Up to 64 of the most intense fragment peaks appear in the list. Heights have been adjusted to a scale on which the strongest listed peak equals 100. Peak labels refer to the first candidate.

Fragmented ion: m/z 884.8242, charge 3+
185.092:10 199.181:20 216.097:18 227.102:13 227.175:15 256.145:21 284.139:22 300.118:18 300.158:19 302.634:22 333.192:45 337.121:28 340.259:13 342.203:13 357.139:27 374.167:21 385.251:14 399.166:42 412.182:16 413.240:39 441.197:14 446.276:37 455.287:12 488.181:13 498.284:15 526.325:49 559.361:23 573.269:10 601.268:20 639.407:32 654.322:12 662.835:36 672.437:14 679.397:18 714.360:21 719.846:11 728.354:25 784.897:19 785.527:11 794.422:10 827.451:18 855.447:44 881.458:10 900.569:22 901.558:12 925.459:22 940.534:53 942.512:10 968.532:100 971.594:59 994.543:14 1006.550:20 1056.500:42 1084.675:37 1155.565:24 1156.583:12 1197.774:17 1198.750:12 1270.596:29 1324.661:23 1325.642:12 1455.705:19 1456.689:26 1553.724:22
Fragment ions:
mz,ion
300.12,internal PSD
300.16,internal IAD
333.19,y2
340.26,internal ILI
342.20,internal DIL
357.14,internal PSDG
413.24,internal LIAD
446.28,y3
455.29,internal DILI
488.18,internal PSDGM
559.36,y4
601.27,internal PSDGML
654.32,b12-NH3²⁺
662.84,b12²⁺
719.85,b13-NH3²⁺
728.35,b13²⁺
784.90,b14²⁺
785.53,y6
827.45,a7
855.45,b7
925.46,b17-H2O²⁺
940.53,a8
968.53,b8
971.59,y8
1084.68,y9
1324.66,b12
1455.71,b13
Assignment: LNNRPPYLPSDGMLIADILILWK
Certainty: 99%
Modifications: none; Molecular formula: C124H198N30O32S; Precursor mass error: -0.1 ppm; Intensity explained: 51%; Protein match: Alpha actinin sarcomeric (EmuJ_000856100, A0A068Y8Y2); Location: 360-382; Precursor neutral mass: 2651.451 Da; Order not shown by the fragments: L1-Y7, P9-G12, A16-D17, W22-K23

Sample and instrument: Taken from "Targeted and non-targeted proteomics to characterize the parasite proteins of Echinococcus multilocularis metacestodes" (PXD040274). This sample is of Echinococcus multilocularis origin. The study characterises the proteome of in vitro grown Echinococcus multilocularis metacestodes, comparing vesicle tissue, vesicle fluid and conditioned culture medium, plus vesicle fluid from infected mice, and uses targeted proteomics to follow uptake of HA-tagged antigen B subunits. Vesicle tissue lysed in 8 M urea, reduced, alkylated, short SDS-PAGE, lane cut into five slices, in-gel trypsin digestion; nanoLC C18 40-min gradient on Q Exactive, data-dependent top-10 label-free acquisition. Sample details: material: metacestode vesicle tissue; method: nanoLC C18, Q Exactive, data-dependent label-free. Proteins were proteolysed with trypsin. Ions fragmented via HCD.